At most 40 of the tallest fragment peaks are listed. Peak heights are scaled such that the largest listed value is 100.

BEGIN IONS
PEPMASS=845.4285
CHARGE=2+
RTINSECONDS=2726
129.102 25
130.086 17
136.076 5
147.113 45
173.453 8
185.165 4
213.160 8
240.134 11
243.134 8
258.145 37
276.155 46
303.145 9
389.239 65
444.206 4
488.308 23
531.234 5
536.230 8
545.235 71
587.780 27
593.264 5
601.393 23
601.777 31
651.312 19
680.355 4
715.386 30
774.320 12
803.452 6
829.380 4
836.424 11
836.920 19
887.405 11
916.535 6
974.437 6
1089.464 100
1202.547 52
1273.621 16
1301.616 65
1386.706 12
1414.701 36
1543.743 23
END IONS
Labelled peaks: 1089.46: b9, 545.24: b9(2+), 1301.62: b11, 389.24: y3, 1202.55: b10, 276.16: y2, 147.11: y1, 258.15: y2-H2O, 1414.70: b12, 601.78: b10(2+), 715.39: y12(2+), 129.10: y1-H2O, 488.31: y4, 1543.74: b13, 601.39: y5, 651.31: b11(2+), 836.92: precursor-NH3(2+), 130.09: y1-NH3, 1273.62: a11, 774.32: b6, 1386.71: a12, 887.41: b7, 836.42: precursor-H2O(2+), 243.13: int EL, 536.23: b9-H2O(2+), 213.16: int IV, 803.45: y7, 916.54: y8, 974.44: b8, 593.26: b10-NH3(2+), 531.23: b4, 444.21: b7(2+), 185.17: int IV-CO
What it could be:
1) MENRNELSDIVLEK, 0.99
Mods: none
Precursor mass error: +1.2 ppm
Explained intensity: 93%
Backbone bonds with an ion: 10 of 13
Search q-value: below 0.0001
Order not fixed by the main ion series: M1-E2, N3-R4, N5-E6

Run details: Species listed for the study: Sulfurospirillum multivorans and Sulfurospirillum cavolei NBRC 109482. Cells lysed by bead mill; crude extract run briefly into SDS gel, band excised, reduced, alkylated, trypsin digested, ZipTip desalted; nano-LC C18 90 min gradient, Orbitrap Fusion DDA with HCD. Sample conditions: material: cells; extract: crude extract, short SDS gel cleanup. Protein cleavage by trypsin. Instrument and fragmentation method: Orbitrap Fusion, HCD.